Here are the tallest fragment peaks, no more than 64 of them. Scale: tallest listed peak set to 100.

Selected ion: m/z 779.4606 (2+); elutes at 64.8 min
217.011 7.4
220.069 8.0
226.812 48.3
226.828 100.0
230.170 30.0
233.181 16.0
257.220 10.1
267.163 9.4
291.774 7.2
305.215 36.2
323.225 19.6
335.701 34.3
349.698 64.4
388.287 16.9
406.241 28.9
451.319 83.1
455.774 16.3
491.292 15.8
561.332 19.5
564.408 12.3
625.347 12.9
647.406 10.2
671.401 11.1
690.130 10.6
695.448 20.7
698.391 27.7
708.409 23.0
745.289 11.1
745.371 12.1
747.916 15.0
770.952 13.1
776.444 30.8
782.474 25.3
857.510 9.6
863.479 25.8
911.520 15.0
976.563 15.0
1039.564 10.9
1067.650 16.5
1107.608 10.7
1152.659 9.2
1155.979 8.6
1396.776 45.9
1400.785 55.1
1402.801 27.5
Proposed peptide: [TMTpro]-TLQESLMK[TMTpro]
Est. probability: 0.99
Theoretical neutral mass: 1556.9093 Da; Mass error: -1.7 ppm; Cleavages seen: 7 of 7; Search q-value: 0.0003; Source protein: Carbamoyl-phosphate synthase (carB, Q6MPJ5); Protein positions: 389-396; Species: Bdellovibrio bacteriovorus; Measured neutral mass: 1556.907 Da; Residues the ladder does not order: none
Assignments: intact tag (305.215); y1 (451.319); b3 (647.406); y3 (695.448); precursor-NH3²⁺ (770.952); b4 (776.444); y4 (782.474); b5 (863.479); y5 (911.520); b6 (976.563); y6 (1039.564); b7 (1107.608); y7 (1152.659)

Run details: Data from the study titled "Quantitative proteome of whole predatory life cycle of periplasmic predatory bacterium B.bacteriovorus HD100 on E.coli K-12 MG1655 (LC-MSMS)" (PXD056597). The biological material was derived from Bdellovibrio bacteriovorus HD100. Conditions of this sample: strain: HD100 and K-12 MG1655; material: cell pellet; genotype: wild type; medium: Ca/HEPES buffer. The protein sample was treated with trypsin for digestion. MS used: Orbitrap Fusion Lumos.